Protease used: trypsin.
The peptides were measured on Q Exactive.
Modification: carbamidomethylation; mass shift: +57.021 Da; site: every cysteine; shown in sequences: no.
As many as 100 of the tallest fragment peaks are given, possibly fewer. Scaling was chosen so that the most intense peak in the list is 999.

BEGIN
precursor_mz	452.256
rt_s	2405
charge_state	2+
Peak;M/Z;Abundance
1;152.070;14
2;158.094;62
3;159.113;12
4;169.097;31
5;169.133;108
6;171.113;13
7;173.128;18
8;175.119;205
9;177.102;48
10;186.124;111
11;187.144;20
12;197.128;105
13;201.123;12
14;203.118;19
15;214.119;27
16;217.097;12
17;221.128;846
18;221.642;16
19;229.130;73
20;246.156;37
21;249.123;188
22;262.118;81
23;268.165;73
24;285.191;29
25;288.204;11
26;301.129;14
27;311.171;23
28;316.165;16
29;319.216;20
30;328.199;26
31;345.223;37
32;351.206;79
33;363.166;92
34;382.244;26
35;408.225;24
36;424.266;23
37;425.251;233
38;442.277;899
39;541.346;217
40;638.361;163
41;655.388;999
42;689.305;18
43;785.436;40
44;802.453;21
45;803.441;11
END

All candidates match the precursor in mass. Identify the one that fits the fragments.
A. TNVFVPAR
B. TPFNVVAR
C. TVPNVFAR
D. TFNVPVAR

TFNVPVAR, candidate D. Ion types: b and y; matched: 5 for A, 4 for B, 4 for C and 11 for D.

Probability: 99%
Explained peaks: 175.119 y1, 246.156 y2, 345.223 y3, 442.277 y4, 221.642 y4^2, 541.346 y5, 655.388 y6, 328.199 y6^2, 802.453 y7, 249.123 b2, 363.166 b3, 158.094 y1-17, 229.130 y2-17, 424.266 y4-18, 425.251 y4-17, 638.361 y6-17, 785.436 y7-17, 221.128 a2, 169.133 internal VP-28, 171.113 internal VA, 186.124 internal NV-28, 197.128 internal VP, 214.119 internal NV, 262.118 internal FN, 268.165 internal PVA, 311.171 internal NVP